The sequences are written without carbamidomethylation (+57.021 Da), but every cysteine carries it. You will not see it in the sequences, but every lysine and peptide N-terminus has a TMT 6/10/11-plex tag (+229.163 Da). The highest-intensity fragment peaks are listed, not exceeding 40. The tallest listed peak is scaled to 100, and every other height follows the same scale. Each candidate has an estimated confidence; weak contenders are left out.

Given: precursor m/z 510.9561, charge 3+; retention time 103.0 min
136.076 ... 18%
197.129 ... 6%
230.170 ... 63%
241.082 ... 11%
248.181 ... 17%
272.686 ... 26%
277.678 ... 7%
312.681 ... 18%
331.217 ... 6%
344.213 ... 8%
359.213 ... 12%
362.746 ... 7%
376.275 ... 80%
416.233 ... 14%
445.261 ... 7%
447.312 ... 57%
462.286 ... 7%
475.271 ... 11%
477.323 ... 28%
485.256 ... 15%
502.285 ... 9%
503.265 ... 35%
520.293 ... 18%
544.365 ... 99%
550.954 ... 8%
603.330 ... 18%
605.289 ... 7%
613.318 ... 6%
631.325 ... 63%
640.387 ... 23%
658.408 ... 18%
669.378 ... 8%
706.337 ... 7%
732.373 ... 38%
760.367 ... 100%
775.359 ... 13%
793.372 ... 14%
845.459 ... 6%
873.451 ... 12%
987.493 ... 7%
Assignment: EGSQELNPAK, firm
Mods: only the fixed ones | Monoisotopic mass: 1529.8455 Da | Mass error: +0.6 ppm | Share of listed intensity explained: 74% | Source protein: Cadherin-17 (CDH17, Q12864) | Location: 194-203 | Species: Homo sapiens
Peak assignments:
| m/z | ion |
|---|---|
| 230.170 | tag ion |
| 272.686 | y3++ |
| 331.217 | a1 |
| 359.213 | b1 |
| 376.275 | y1 |
| 416.233 | b2 |
| 447.312 | y2 |
| 475.271 | a3 |
| 485.256 | b3-H2O |
| 503.265 | b3 |
| 544.365 | y3 |
| 603.330 | a4 |
| 613.318 | b4-H2O |
| 631.325 | b4 |
| 658.408 | y4 |
| 732.373 | a5 |
| 760.367 | b5 |
| 845.459 | a6 |
| 873.451 | b6 |
| 987.493 | b7 |

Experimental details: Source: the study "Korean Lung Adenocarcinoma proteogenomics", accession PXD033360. Sample from Homo sapiens. Sample conditions: material: lung tissue; clinical group: never-smoker lung adenocarcinoma without EGFR or ALK alteration; extract: tryptic peptides, high-pH reversed-phase fraction, global proteome; fraction: 22. Digestion protease: trypsin. Peptides were fragmented with HCD and the spectra were recorded on Q Exactive.